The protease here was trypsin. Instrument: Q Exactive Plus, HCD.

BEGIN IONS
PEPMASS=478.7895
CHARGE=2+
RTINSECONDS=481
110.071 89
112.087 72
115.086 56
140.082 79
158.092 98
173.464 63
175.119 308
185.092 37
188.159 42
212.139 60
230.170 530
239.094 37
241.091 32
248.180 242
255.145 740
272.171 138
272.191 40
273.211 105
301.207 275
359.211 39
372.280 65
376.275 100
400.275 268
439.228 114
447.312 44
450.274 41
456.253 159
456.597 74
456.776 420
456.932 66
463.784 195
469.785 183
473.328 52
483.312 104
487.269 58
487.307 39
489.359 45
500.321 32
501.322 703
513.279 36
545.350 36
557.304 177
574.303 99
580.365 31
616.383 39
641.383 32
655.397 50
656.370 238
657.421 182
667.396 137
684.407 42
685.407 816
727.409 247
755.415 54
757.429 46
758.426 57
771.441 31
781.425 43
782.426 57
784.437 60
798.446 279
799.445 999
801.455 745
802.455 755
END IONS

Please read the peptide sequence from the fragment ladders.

With a charge of 2+, the precursor at m/z 478.7895 amounts to 955.564 Da as a neutral molecule.

y fragments, read from the C-terminus, starting with one water and one proton (19.018):
y1 175.119: +156.101 = R
y2 272.171: +97.052 = P
y4 456.253: +184.082 = a gap that could be P + S
y5 557.304: +101.051 = T
y6 656.370: +99.066 = V
Subtract the last y ion from the whole peptide (MH+): 300.20 = A with the terminal +229.16

From a start of one proton (1.007), the b ions read from the N-terminal end:
b1 301.207: +300.200 = A with the terminal +229.16
b2 400.275: +99.068 = V
b3 501.322: +101.047 = T
b5 685.407: +184.085 = a gap that could be P + S
From the final b ion to the full peptide (MH+, water subtracted): 253.15 = a gap that could be P + R

The steps fix [TMT6plex]-AVT<184.085>PR, where a mass stands for residues that they leave open.

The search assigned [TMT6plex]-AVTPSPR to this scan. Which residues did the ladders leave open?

Gap 184.085 -> PS (184.085)
Whole peptide: calculated 955.565 Da, measured 955.564.

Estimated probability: 0.99
What each peak is: 112.087 R-NH3 immonium, 158.092 y1-NH3, 175.119 y1, 185.092 PS internal, 230.170 cleaved tag, 255.145 y2-NH3, 272.171 y2, 273.211 a1, 301.207 b1, 372.280 a2, 400.275 b2, 439.228 y4-NH3, 456.253 y4, 469.785 precursor-H2O^2, 473.328 a3, 483.312 b3-H2O, 501.322 b3, 557.304 y5, 580.365 b4-H2O, 656.370 y6, 667.396 b5-H2O, 685.407 b5